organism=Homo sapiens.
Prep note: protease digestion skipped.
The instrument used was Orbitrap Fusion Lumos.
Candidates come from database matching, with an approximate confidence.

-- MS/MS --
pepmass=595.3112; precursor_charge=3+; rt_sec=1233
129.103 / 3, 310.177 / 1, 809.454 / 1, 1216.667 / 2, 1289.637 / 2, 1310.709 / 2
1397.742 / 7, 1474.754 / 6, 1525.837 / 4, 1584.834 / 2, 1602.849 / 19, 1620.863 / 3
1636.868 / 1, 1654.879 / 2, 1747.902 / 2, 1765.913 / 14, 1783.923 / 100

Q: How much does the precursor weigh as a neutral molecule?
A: Multiplying (m/z − 1.00728) by 3 gives a neutral mass of 1782.912 Da.

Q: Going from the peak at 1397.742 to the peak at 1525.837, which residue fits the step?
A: With a residue mass of 128.095, lysine (K) matches the gap of 128.095.

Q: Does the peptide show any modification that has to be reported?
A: Yes. Modification list: acetylation on the N-terminus.

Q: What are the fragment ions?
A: 310.177: y2+, 809.454: y7+, 1289.637: b12+, 1310.709: y12+, 1397.742: y13+, 1474.754: b14+, 1525.837: y14+, 1584.834: b15-H2O+, 1602.849: b15+, 1636.868: y15-H2O+, 1654.879: y15+, 1783.923: prec+

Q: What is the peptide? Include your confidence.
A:
  [Acetyl]-SEKSGQSTKAKDGKKY (very high, 99%)

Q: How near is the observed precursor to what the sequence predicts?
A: Since the calculated m/z is 595.3110, the error works out to +0.3 ppm.

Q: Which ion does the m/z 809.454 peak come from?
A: The signal at m/z 809.454 is annotated y7+: the last 7 residues (AKDGKKY), charge 1+.

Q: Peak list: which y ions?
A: y2, y7, y12, y13, y14 and y15.

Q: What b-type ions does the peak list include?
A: b12, b14 and b15.